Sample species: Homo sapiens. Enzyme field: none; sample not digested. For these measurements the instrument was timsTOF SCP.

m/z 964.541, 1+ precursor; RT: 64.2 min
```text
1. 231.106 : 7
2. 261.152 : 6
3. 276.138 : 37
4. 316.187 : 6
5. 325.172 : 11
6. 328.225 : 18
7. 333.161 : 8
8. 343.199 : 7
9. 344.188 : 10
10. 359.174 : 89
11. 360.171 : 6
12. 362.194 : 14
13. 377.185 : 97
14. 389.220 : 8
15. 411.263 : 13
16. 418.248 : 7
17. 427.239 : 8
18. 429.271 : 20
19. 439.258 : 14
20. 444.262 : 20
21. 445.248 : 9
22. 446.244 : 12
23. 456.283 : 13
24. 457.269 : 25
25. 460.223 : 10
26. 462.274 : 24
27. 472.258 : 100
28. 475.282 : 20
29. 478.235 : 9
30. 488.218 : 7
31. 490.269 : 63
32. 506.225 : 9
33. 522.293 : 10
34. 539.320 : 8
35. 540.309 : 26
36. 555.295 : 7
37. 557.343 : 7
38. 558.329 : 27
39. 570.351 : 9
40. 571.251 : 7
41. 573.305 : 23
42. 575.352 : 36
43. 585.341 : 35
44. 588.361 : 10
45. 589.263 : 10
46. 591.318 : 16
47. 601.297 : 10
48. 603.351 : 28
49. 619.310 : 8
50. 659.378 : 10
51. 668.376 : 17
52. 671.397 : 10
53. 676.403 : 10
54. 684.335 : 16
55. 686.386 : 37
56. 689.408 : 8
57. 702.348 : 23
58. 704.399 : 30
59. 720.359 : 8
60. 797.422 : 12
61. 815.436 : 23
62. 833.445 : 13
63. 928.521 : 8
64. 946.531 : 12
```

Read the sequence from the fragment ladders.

Given a precursor m/z of 964.541 and a charge of 1+, the neutral mass equals 963.534 Da.

y series, reading in from the C-terminus, initial value water plus a proton (19.018):
y2 261.152: +242.134 = a gap, perhaps E + L/I, or K + N
y3 362.194: +101.042 = T
y4 475.282: +113.088 = L/I
y5 588.361: +113.079 = L/I
y6 689.408: +101.047 = T
Mass difference, last y ion to MH+: 275.13 = a gap, perhaps F + Q, or K + M(+15.99)

b-ion series, N-terminus onward, starting at 1.007 (a proton):
b2 276.138: +275.131 = a gap, perhaps F + Q, or K + M(+15.99)
b3 377.185: +101.047 = T
b4 490.269: +113.084 = L/I
b5 603.351: +113.082 = L/I
b6 704.399: +101.048 = T
b7 833.445: +129.046 = E
Step from the last b ion to MH+ less water: 113.09 = L/I

The steps fix <gap 275.131>TLLTEL, where a mass stands for residues that they leave open. Mass does not tell L from I, so L stands for either.

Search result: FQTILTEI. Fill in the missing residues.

The gap of 275.131 is FQ, calculated 275.127.
Whole peptide: calculated 963.528 Da, measured 963.534.

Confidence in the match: almost certain, 99%
Assignments: 261.152 = y(2) +EI, 362.194 = y(3) +T, 475.282 = y(4) +L, 588.361 = y(5) +I, 689.408 = y(6) +T, 276.138 = b(2) +FQ, 377.185 = b(3) +T, 490.269 = b(4) +I, 603.351 = b(5) +L, 704.399 = b(6) +T, 833.445 = b(7) +E, 344.188 = y(3)-H2O, 457.269 = y(4)-H2O, 570.351 = y(5)-H2O, 671.397 = y(6)-H2O, 472.258 = b(4)-H2O, 585.341 = b(5)-H2O, 686.386 = b(6)-H2O, 815.436 = b(7)-H2O, 462.274 = a(4), 575.352 = a(5), 676.403 = a(6), 946.531 = prec-H2O, 328.225 = TIL internal, 343.199 = QTI internal, 429.271 = TILT internal, 456.283 = QTIL internal